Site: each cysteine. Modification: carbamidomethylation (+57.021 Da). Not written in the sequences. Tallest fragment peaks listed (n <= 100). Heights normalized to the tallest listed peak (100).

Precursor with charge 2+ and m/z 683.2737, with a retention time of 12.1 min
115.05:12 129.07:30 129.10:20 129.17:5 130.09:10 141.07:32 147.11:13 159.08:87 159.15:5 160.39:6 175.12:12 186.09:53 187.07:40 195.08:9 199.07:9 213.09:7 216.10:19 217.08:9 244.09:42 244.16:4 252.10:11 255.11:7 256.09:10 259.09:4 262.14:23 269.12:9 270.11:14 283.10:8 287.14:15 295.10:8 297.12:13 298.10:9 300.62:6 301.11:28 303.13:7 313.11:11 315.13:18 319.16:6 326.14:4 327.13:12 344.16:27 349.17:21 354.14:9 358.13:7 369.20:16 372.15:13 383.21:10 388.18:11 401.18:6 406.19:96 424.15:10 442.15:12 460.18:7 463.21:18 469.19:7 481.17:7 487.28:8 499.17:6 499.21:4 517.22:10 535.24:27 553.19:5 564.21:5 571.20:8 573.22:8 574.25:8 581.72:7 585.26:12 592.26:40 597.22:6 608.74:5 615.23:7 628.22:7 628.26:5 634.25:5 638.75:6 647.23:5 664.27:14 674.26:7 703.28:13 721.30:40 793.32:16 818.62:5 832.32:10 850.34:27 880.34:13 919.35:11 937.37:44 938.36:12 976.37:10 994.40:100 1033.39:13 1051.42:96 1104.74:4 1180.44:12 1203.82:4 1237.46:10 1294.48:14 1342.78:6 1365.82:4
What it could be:
* AGGEGGSEEEGSDKG | 0.99
Mods: none
Chemical formula: C51H80N16O28
Calculated mass: 1364.5328 Da
Share of listed intensity explained: 59%
Bonds covered: 11 of 14
Source protein: Neurofilament medium polypeptide (NEFM, P07197)
Protein positions: 777-791
Organism: Homo sapiens
Order not fixed by the main ion series: A1-G2, D13-G15
Identified fragments: 115.05 (int GG) | 129.07 (b(2)) | 159.08 (int GE-28) | 186.09 (b(3)) | 187.07 (int GE) | 199.07 (int SE-18) | 217.08 (int SE) | 244.09 (int GGE) | 259.09 (int EE) | 287.14 (a(4)) | 297.12 (b(4)-18) | 301.11 (int GGEG) | 315.13 (b(4)) | 319.16 (y(3)) | 344.16 (a(5)) | 354.14 (b(5)-18) | 372.15 (b(5)) | 388.18 (y(4)-18) | 406.19 (y(4)) | 460.18 (y(9)-18^2) | 463.21 (y(5)) | 469.19 (y(9)^2) | 574.25 (y(6)-18) | 581.72 (y(12)-18^2) | 592.26 (y(6)) | 638.75 (y(14)-18^2) | 674.26 (parent-18^2) | 721.30 (y(7)) | 850.34 (y(8)) | 919.35 (y(9)-18) | 937.37 (y(9)) | 994.40 (y(10)) | 1051.42 (y(11))

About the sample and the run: Derived from Homo sapiens. Experimental condition: clinical group: histologically normal; time: adult; material: spinal cord; extract: SDS-PAGE gel protein fractionation; method: gel fractionation, LTQ Orbitrap Elite; fraction: 09. Ion dissociation was performed by HCD.